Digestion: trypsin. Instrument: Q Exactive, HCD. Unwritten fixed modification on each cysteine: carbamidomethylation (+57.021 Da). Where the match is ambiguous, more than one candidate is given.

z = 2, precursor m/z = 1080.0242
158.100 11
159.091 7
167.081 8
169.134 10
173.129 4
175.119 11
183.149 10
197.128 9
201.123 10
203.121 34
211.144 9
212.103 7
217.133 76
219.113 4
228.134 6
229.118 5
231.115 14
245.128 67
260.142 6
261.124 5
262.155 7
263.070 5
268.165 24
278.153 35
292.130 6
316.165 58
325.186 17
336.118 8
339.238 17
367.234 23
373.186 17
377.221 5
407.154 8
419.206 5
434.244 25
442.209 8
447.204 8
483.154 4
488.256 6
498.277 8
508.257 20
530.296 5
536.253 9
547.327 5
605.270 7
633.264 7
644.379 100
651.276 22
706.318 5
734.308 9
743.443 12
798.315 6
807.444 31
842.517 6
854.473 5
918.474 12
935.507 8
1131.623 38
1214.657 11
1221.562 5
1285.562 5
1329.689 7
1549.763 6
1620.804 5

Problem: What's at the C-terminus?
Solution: It is lysine (K).

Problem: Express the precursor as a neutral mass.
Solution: The value is 2158.034 Da, the product of (m/z − 1.00728) and 2.

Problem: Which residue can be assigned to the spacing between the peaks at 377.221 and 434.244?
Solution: The difference is 57.023, which corresponds to glycine (G), residue mass 57.021.

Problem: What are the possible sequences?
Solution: MVPFAGYDM(+15.99)PVQYPLGVMK (near certain)

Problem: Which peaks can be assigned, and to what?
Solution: 644.379 -> y6, 316.165 -> PFA internal, 1131.623 -> y10, 278.153 -> y2, 203.121 -> a2, 807.444 -> y7, 434.244 -> y4, 268.165 -> PLG internal, 367.234 -> PLGV internal, 651.276 -> PFAGYD internal, 325.186 -> PVQ internal, 373.186 -> PFAG internal, 231.115 -> b2, 918.474 -> y8-NH3, 1214.657 -> y11-CH4SO, 536.253 -> PFAGY internal, 935.507 -> y8, 336.118 -> GYD internal, 407.154 -> AGYD internal, 498.277 -> PLGVM internal, 1329.689 -> y12-CH4SO, 1549.763 -> y14-CH4SO, 260.142 -> y2-H2O, 292.130 -> AGY internal, 530.296 -> y5-NH3, 377.221 -> y3, 261.124 -> y2-NH3, 547.327 -> y5, 1620.804 -> y15-CH4SO, 483.154 -> GYDM(+15.99) internal

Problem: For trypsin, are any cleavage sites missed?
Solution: Missed sites: 0.

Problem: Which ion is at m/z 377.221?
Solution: The peak at m/z 377.221 is assigned to y3, which represents the last 3 residues (VMK), charge 1+.

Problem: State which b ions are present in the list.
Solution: b2.